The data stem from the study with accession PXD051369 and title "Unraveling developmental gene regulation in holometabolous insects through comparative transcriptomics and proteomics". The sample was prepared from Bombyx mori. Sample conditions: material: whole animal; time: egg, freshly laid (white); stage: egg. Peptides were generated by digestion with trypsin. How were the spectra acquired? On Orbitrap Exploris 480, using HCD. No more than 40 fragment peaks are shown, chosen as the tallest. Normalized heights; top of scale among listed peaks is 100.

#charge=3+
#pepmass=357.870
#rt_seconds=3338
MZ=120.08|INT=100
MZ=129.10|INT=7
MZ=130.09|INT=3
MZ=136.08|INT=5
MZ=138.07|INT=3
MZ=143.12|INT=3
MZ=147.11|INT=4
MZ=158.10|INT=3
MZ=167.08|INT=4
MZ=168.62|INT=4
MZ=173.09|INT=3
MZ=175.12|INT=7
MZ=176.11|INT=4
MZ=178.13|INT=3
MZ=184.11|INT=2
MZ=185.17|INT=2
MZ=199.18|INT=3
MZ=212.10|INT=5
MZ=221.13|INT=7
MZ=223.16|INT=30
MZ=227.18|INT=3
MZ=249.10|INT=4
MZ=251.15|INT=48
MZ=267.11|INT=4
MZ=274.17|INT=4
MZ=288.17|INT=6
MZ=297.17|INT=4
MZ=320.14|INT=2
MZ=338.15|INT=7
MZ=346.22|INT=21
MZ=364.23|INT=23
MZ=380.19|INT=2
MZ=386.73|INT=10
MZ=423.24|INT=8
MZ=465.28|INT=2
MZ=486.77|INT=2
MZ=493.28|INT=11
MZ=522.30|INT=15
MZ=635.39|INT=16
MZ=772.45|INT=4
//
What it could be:
  VAEHLVTFR [very strong, 99%]
Modifications: none
Formula: C49H78N14O13
Calculated monoisotopic mass: 1070.5873 Da
Share of listed intensity explained: 66%
Bond coverage: 6 of 8
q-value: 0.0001
Measured neutral mass: 1070.588 Da
Ion assignments: immonium F at 120.08, a(2) at 143.12, y(1) at 175.12, internal HL-CO at 223.16, internal EH-H2O at 249.10, internal HL at 251.15, internal EH at 267.11, internal AEH-H2O at 320.14, internal AEH at 338.15, internal EHL at 380.19, y(6)(2+) at 386.73, y(3) at 423.24, y(8)(2+) at 486.77, y(4) at 522.30, y(5) at 635.39, y(6) at 772.45